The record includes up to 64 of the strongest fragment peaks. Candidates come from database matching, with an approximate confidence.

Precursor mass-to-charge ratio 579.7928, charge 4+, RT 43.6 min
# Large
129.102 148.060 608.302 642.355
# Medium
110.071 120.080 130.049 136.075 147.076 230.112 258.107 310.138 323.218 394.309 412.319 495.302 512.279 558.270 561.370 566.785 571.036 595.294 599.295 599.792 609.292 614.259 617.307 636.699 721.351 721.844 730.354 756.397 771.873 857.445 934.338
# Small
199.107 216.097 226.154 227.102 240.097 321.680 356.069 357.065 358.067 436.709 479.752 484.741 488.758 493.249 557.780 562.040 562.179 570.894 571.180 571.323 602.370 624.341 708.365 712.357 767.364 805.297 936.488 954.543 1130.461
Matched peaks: 148.060 [y1], 642.355 [y6], 321.680 [y6++], 756.397 [y7], 857.445 [y8], 258.107 [b2], 436.709 [b7++], 493.249 [b8++], 566.785 [b9++], 617.307 [b10++], 730.354 [b12++], 130.049 [y1-H2O], 624.341 [y6-H2O], 240.097 [b2-H2O], 767.364 [b6-H2O], 484.741 [b8-NH3++], 557.780 [b9-H2O++], 558.270 [b9-NH3++], 608.302 [b10-H2O++], 721.351 [b12-H2O++], 721.844 [b12-NH3++], 771.873 [b13-H2O++], 230.112 [a2], 199.107 [internal TP], 216.097 [internal TN], 227.102 [internal EP], 495.302 [internal PRAGL], 110.071 [imm. H], 120.080 [imm. F]
Matches:
#1 QEPHRHSIFTPETNPRAGLE (90%)
Mods: none
Chemical formula: C100H154N32O32
Calculated monoisotopic mass: 2315.1407 Da
Matched intensity: 55%
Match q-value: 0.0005
From protein: Plasminogen (PLG, P00747)
Location: 508-527

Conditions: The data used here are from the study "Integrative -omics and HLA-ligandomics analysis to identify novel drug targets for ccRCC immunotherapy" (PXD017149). Sample source (organism): Homo sapiens. The sample: material: tumor tissue; clinical group: clear cell renal cell carcinoma; extract: HLA class II peptides (Tü39 and L243 immunoprecipitation). No protease was used to prepare these peptides. Spectra were acquired by HCD fragmentation; the instrument was LTQ Orbitrap.